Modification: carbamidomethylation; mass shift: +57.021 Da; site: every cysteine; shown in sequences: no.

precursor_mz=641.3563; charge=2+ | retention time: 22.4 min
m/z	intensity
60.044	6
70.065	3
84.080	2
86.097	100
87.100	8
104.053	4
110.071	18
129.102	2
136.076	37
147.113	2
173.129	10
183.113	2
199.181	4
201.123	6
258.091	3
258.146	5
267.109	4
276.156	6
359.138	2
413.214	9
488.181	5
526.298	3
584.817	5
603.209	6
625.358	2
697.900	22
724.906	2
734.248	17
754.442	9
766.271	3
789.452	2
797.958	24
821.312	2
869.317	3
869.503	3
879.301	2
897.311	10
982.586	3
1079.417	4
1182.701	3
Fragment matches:
| m/z | ion |
|---|---|
| 147.11 | y1 +K |
| 276.16 | y2 +E |
| 413.21 | y3 +H |
| 526.30 | y4 +L |
| 584.82 | y9++ |
| 869.50 | b7 |
| 129.10 | y1-H2O |
| 258.15 | y2-H2O |
| 267.11 | int(HE) |
| 84.08 | imm(K-NH3) |
| 86.10 | imm(L/I) |
| 110.07 | imm(H) |
| 87.10 | imm(L/I) M+1 |
Peptide call: LNRLCVLHEK
Assignment confidence: very likely, 95%
Modifications: only the fixed ones
Calculated monoisotopic mass: 1280.7023 Da
Explained intensity: 46%
Precursor neutral mass: 1280.698 Da
Termini: one end was not made by the enzyme

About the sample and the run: Proteins were proteolysed with trypsin. The instrument in this experiment was 6550 iFunnel Q-TOF LC/MS.